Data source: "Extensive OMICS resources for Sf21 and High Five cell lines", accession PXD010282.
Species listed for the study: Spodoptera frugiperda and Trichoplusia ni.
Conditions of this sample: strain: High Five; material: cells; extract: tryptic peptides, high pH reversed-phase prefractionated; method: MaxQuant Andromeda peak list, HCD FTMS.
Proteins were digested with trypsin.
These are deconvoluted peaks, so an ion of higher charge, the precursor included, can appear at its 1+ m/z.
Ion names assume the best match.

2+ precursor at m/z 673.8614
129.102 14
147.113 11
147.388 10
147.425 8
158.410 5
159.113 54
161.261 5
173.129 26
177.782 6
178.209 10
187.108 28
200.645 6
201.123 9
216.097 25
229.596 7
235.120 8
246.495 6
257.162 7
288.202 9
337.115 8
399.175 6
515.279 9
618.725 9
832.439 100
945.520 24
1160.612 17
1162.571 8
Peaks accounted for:
  832.439 y7
  159.113 a2
  187.108 b2
  173.129 internal VT-CO
  216.097 internal TN
  945.520 y8
  1160.612 y10
  129.102 y1-H2O
  147.113 y1
  201.123 internal VT
  515.279 b5
Leading candidate: SVTNINSLELEK 90%
Calculated mass: 1345.7089 Da
Explained intensity: 73%
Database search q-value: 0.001
Measured neutral mass: 1345.708 Da
Residues the ladder does not order: S1-V2, T3-N4, N6-E11